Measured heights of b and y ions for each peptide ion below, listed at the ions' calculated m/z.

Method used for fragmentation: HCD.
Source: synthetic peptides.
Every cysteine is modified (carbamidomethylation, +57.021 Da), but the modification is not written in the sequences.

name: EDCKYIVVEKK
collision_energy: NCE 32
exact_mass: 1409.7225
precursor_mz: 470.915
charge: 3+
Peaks
147.113: 22 = y1
245.077: 3 = b2
252.163: 10 = y4++
275.208: 61 = y2
301.697: 11 = y5++
348.637: 1 = b5++
404.250: 34 = y3
405.107: 5 = b3
503.319: 100 = y4
503.818: 3 = y8++
533.202: 9 = b4
583.834: 10 = y9++
602.387: 90 = y5
632.816: 3 = b10++
641.347: 5 = y10++
696.266: 30 = b5
715.471: 8 = y6
809.350: 16 = b6
878.535: 6 = y7
908.418: 3 = b7
1006.630: 2 = y8

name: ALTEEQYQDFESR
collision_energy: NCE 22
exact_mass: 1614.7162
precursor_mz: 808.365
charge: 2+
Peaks
175.119: 8 = y1
185.128: 26 = b2
262.151: 35 = y2
286.176: 24 = b3
391.194: 29 = y3
415.219: 17 = b4
536.738: 2 = y8++
538.262: 23 = y4
544.261: 24 = b5
601.260: 9 = y9++
653.289: 52 = y5
665.781: 10 = y10++
672.320: 29 = b6
716.305: 100 = y11++
772.847: 9 = y12++
781.348: 62 = y6
835.383: 22 = b7
944.411: 69 = y7
963.442: 11 = b8
1072.469: 46 = y8
1078.469: 8 = b9
1201.512: 40 = y9
1225.537: 5 = b10
1330.555: 19 = y10
1354.580: 6 = b11
1431.602: 17 = y11
1441.612: 2 = b12

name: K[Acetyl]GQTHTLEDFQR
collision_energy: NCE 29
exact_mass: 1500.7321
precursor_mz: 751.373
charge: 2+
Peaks
175.119: 25 = y1
228.134: 24 = b2
303.178: 4 = y2
356.193: 34 = b3
450.246: 80 = y3
457.241: 17 = b4
523.257: 21 = y8++
565.273: 35 = y4
573.781: 16 = y9++
594.299: 37 = b5
637.810: 8 = y10++
666.321: 44 = y11++
694.315: 38 = y5
695.347: 28 = b6
807.400: 56 = y6
808.431: 16 = b7
908.447: 100 = y7
937.474: 23 = b8
1045.506: 88 = y8
1052.501: 38 = b9
1146.554: 57 = y9
1199.569: 8 = b10
1274.612: 8 = y10
1327.628: 8 = b11
1331.634: 7 = y11

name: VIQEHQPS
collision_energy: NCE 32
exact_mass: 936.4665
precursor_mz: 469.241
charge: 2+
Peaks
106.050: 9 = y1
203.103: 99 = y2
213.160: 66 = b2
331.161: 16 = y3
341.218: 7 = b3
363.164: 10 = y6++
419.706: 15 = y7++
468.220: 46 = y4
470.261: 4 = b4
597.263: 26 = y5
607.320: 10 = b5
725.321: 100 = y6
735.378: 28 = b6
838.405: 34 = y7

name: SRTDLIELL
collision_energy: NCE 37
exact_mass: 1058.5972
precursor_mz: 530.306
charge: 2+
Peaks
132.102: 19 = y1
244.140: 2 = b2
245.186: 14 = y2
460.215: 30 = b4
573.299: 53 = b5
686.383: 35 = b6
815.426: 100 = b7
928.510: 7 = b8

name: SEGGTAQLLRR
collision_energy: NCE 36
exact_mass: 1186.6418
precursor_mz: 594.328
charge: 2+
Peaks
175.119: 73 = y1
217.082: 37 = b2
274.103: 11 = b3
343.227: 3 = y5++
378.746: 8 = y6++
432.173: 3 = b5
457.780: 10 = y8++
486.291: 100 = y9++
550.812: 15 = y10++
685.447: 4 = y5
756.484: 4 = y6
971.574: 10 = y9
1013.537: 21 = b10

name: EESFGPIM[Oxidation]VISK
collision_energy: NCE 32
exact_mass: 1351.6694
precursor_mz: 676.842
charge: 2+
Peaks
147.113: 7 = y1
234.145: 30 = y2
259.092: 28 = b2
346.124: 11 = b3
347.229: 12 = y3
402.238: 26 = y7++
430.749: 19 = y8++
446.297: 12 = y4
504.283: 7 = y9++
593.333: 21 = y5
706.417: 7 = y6
803.470: 54 = y7
860.491: 100 = y8
1007.559: 18 = y9
1094.591: 29 = y10

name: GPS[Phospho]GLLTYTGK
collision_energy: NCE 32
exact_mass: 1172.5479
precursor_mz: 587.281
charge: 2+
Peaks
147.113: 16 = y1
155.081: 23 = b2
204.134: 28 = y2
305.182: 35 = y3
322.080: 12 = b3
379.101: 2 = b4
468.245: 27 = y4
492.185: 3 = b5
569.293: 65 = y5
682.377: 100 = y6
795.461: 15 = y7
852.483: 40 = y8
1019.481: 8 = y9

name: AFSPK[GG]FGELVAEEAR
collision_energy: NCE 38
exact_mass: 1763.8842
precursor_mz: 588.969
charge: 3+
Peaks
175.119: 15 = y1
219.113: 27 = b2
246.156: 31 = y2
306.145: 7 = b3
375.199: 19 = y3
504.241: 27 = y4
575.278: 100 = y5
631.332: 2 = b11++
645.336: 4 = b5
674.347: 52 = y6
681.854: 2 = y11++
730.381: 13 = y12++
760.375: 7 = b13++
787.431: 21 = y7
916.473: 5 = y8
973.495: 28 = y9
978.468: 4 = b8
1091.552: 2 = b9
1120.563: 30 = y10
1362.701: 4 = y11

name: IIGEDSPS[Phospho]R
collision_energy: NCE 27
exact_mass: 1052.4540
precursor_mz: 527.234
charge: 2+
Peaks
175.119: 4 = y1
227.175: 49 = b2
284.197: 6 = b3
342.117: 1 = y2
413.239: 2 = b4
439.170: 2 = y3
470.692: 4 = y8++
526.202: 6 = y4
528.266: 2 = b5
615.298: 1 = b6
641.229: 8 = y5
770.272: 2 = y6
827.293: 100 = y7
940.377: 11 = y8

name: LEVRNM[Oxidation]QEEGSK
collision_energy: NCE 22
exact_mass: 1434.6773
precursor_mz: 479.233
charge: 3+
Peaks
243.134: 21 = b2
380.195: 2 = b6++
420.209: 3 = y4
444.224: 2 = b7++
547.748: 9 = y9++
549.251: 3 = y5
597.283: 100 = y10++
661.804: 42 = y11++
677.310: 2 = y6

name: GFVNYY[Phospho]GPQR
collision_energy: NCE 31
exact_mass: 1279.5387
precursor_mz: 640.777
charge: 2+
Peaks
175.119: 19 = y1
205.097: 50 = b2
304.166: 10 = b3
400.230: 18 = y3
418.208: 2 = b4
457.252: 56 = y4
489.197: 11 = y7++
538.732: 11 = y8++
700.281: 9 = y5
863.345: 45 = y6
977.388: 100 = y7
978.376: 25 = b8
1076.456: 23 = y8